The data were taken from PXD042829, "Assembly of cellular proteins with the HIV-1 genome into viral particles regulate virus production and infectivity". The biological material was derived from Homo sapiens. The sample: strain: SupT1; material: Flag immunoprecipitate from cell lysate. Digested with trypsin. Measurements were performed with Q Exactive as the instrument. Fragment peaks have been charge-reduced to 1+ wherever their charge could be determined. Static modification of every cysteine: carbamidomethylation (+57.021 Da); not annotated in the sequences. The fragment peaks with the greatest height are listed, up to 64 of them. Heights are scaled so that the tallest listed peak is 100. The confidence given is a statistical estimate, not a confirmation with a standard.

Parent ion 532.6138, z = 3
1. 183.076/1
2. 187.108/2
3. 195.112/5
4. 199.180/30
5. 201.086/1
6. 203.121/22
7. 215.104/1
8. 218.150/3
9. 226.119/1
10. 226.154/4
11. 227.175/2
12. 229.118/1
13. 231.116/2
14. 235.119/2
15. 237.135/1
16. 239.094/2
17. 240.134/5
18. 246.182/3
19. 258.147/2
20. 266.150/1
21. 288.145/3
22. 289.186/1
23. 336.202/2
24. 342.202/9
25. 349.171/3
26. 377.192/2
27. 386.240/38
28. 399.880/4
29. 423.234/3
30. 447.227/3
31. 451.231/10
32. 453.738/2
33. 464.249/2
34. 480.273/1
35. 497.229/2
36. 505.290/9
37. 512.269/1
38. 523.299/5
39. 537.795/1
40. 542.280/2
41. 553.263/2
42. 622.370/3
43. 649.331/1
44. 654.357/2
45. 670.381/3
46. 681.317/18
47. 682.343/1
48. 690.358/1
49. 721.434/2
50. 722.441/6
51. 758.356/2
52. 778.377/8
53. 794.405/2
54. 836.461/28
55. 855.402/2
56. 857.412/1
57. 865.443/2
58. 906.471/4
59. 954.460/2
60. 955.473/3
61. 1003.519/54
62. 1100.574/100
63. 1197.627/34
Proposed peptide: VMPAPPPKENAW(diox)VK (prob. 90%)
Formula: C73H114N18O20S
Error: +1.1 ppm
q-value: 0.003
From protein: Eukaryotic translation initiation factor 4B (EIF4B, P23588)
Protein positions: 473-486
Observed mass: 1594.820 Da
Interpreted peaks:
195.11	int. PP
203.12	a2
226.15	int. PK
231.12	b2
240.13	int. KE-H2O
246.18	y2
258.15	int. KE
266.15	int. PAP
447.23	y3-NH3
453.74	y7^2+
464.25	y3
542.28	y9-NH3^2+
649.33	y5
690.36	b7
778.38	y6
906.47	y7
1003.52	y8
1100.57	y9
1197.63	y10